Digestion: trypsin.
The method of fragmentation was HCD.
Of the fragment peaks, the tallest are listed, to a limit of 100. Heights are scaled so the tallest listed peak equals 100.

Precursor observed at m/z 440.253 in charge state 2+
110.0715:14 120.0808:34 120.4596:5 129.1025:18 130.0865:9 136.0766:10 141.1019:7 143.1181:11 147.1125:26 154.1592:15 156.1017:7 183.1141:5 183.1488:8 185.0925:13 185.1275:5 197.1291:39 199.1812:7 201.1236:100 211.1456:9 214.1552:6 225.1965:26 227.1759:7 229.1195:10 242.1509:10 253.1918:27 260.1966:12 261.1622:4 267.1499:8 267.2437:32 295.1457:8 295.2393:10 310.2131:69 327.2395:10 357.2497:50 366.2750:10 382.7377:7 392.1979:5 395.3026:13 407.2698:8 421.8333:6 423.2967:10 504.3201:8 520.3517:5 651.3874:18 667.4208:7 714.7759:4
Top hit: DIFFPIK (confidence 98%)
PTMs: none | Formula: C45H66N8O10 | Theoretical neutral mass: 878.4902 Da | Share of listed intensity explained: 41% | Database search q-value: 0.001 | Observed mass: 878.491 Da
Assigned peaks: 147.11 [y1], 260.20 [y2], 357.25 [y3], 504.32 [y4], 651.39 [y5], 382.74 [y6^2+], 229.12 [b2], 129.10 [y1-H2O], 130.09 [y1-NH3], 201.12 [a2], 392.20 [int FFP], 120.08 [immonium F]